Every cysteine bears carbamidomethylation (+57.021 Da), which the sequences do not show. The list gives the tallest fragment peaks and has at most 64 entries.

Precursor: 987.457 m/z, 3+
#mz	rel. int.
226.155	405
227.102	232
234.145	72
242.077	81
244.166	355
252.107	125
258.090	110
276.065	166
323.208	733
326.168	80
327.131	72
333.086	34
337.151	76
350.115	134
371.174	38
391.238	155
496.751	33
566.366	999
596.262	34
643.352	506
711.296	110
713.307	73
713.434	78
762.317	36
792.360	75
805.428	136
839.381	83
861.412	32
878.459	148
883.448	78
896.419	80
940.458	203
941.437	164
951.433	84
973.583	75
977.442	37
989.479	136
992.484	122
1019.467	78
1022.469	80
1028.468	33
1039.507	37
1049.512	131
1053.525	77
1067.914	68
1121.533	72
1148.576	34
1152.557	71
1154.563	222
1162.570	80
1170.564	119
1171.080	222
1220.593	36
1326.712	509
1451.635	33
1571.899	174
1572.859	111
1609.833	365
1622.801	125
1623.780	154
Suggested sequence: DCGCKPCICTVPEVSSVFIFPPKPK + a potassium ion in place of a proton (+37.956 Da) (site open), 0.40
Labelled peaks:
y2: 244.166
y5: 566.366
y6: 713.434
y8: 973.583
y14: 1609.833
y14^2+: 805.428
y20^2+: 1170.564
b2: 276.065
b3: 333.086
b18^2+: 1067.914
y2-18: 226.155
internal PPK: 323.208
internal PCI: 371.174

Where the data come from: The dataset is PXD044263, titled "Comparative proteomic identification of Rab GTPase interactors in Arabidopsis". Material from Arabidopsis thaliana was analysed. Sample details: strain: Col-0; material: roots; treatment: naphthyl acetic acid; dose: 5 µM; time: 3 days after treatment (17 days growth); medium: 0.3x Murashige and Skoog, 1% sucrose, liquid; extract: anti-GFP co-immunoprecipitation of crosslinked microsomes. Enzyme: trypsin. Instrument = Q Exactive.